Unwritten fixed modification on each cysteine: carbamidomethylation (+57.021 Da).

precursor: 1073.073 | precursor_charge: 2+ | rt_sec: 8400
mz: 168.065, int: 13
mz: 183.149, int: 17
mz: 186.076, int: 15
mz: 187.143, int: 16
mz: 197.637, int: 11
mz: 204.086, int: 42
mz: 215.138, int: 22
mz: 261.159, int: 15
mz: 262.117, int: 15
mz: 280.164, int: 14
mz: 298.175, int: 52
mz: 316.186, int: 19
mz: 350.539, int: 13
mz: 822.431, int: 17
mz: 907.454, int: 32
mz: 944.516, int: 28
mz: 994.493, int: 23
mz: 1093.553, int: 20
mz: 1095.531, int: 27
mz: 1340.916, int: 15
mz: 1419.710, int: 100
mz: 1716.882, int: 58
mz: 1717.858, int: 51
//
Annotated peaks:
| m/z | ion |
|---|---|
| 822.43 | y6 |
| 1095.53 | y9 |
| 1419.71 | y12 |
| 1716.88 | y15 |
| 215.14 | b2 |
| 316.19 | b3 |
| 298.18 | b3-H2O |
| 187.14 | a2 |
Peptide call: TLTLPSLPLNSADEIYELR [good]
Chemical formula: C96H157N23O32 | Explained intensity: 49% | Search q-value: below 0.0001 | Protein match: CD109 antigen (CD109, Q6YHK3) | Location: 87-105 | Residues whose order the peaks leave open: T1-L2, P5-L7, P8-N10, S11-D13, E14-R19

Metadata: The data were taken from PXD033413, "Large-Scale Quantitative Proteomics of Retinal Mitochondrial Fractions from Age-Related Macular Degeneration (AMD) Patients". The sample was prepared from Homo sapiens. Sample details: material: retinal pigment epithelium, organelle-enriched fraction; clinical group: early AMD (Minnesota Grading System stage 2). Protease: trypsin. Source instrument: Orbitrap Fusion Lumos.